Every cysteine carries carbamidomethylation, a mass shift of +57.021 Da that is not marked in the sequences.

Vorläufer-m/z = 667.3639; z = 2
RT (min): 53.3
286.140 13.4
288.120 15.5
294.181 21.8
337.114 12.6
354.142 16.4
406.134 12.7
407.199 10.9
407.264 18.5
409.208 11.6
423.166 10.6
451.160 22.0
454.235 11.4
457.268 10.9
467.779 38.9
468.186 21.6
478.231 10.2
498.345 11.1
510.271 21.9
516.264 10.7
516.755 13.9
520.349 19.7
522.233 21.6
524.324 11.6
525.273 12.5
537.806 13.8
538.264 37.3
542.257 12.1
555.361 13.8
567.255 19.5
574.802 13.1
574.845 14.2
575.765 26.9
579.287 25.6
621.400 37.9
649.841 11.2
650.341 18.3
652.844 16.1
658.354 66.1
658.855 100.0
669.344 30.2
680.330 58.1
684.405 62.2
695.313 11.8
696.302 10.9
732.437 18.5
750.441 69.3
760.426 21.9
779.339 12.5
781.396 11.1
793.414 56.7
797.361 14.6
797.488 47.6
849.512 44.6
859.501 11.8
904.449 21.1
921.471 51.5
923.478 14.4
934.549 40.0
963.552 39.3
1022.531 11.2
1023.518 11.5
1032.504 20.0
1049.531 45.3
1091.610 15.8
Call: QNQNVETLLFK (confidence 99%)
Mods: none
Mass error: +7.1 ppm
Matched intensity: 36%
Bonds covered: 8 of 10
Stretches of unproven order: Q1-N2, F10-K11
Explained peaks:
| m/z | ion |
|---|---|
| 294.181 | y2 |
| 354.142 | b3-NH3 |
| 407.264 | y3 |
| 457.268 | int ETLL |
| 468.186 | b4-NH3 |
| 520.349 | y4 |
| 567.255 | b5-NH3 |
| 621.400 | y5 |
| 658.354 | precursor-H2O(2+) |
| 658.855 | precursor-H2O(2+) M+1 |
| 695.313 | b6-H2O |
| 732.437 | y6-H2O |
| 750.441 | y6 |
| 849.512 | y7 |
| 963.552 | y8 |
| 1022.531 | b9-H2O |
| 1023.518 | b9-NH3 |
| 1091.610 | y9 |

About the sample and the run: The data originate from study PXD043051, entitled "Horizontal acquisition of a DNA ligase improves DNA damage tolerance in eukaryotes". organism=Adineta vaga. Sample details: material: whole animal soluble protein extract. The digestion used trypsin. Spectra were acquired on timsTOF Pro.